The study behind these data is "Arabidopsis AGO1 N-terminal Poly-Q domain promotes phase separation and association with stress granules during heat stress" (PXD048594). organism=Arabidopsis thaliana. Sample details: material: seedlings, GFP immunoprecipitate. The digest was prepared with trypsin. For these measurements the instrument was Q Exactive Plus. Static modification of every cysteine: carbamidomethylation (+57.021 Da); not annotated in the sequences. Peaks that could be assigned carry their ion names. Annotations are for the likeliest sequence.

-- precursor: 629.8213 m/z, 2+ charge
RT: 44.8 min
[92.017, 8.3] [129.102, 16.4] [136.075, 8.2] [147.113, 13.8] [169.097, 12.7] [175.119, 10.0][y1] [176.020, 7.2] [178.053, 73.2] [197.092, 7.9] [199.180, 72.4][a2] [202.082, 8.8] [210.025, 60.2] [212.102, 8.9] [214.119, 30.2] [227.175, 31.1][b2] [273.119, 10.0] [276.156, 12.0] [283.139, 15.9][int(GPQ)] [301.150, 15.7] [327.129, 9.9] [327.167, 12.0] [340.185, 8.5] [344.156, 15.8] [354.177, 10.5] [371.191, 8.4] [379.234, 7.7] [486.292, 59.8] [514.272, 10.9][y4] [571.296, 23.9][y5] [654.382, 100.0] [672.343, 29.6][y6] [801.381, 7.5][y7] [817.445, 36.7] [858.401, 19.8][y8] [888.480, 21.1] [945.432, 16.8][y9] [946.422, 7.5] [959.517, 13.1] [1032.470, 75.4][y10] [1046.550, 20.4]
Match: LLSSGETGPQNR, confident, 99%
Mods: none; Formula: C51H87N17O20; Calculated monoisotopic mass: 1257.6313 Da; Mass error: -2.6 ppm; Explained intensity: 33%; Cleavages seen: 8 of 11; Residues whose order the peaks leave open: P9-N11